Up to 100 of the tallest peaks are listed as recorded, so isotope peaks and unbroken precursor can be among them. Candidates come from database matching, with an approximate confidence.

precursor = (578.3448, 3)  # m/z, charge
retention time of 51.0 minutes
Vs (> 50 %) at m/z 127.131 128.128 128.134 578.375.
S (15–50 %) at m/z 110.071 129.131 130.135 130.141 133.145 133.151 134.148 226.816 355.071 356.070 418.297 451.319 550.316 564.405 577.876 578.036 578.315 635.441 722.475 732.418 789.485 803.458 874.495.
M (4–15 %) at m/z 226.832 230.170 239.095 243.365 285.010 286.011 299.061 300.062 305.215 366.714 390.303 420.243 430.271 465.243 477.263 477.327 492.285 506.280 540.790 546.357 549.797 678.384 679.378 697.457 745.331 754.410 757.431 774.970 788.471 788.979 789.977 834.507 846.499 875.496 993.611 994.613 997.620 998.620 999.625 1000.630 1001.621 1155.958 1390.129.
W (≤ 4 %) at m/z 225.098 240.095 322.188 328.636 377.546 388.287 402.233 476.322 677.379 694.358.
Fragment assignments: y1 +K[TMTpro] = 451.319; y2 +L = 564.405; y3 +A = 635.441; y4 +S = 722.475; y5²⁺ +H = 430.271; b1 +[TMTpro]-L = 418.297; b2 +Q = 546.357; b4 +AD = 732.418; b5 +A = 803.458; b6 +A = 874.495; b7²⁺ +H = 506.280; b8²⁺ +S = 549.797; b8-H2O²⁺ = 540.790; a1 = 390.303; a6 = 846.499; internal HS = 225.098; imm. H = 110.071; cleaved tag = 305.215; tag reporter = 127.131; tag reporter = 128.128; tag reporter = 128.134; tag reporter = 129.131; tag reporter = 130.135; tag reporter = 130.141; tag reporter = 133.145; tag reporter = 133.151; tag reporter = 134.148; b6+i = 875.496
Proposed sequence: [TMTpro]-LQADAAHSALK[TMTpro]
Estimated probability: 0.99
Precursor mass error: -0.2 ppm | Explained intensity: 56% | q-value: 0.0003

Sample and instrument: Peptides were produced with trypsin as the protease. Acquisition instrument: Orbitrap Fusion Lumos.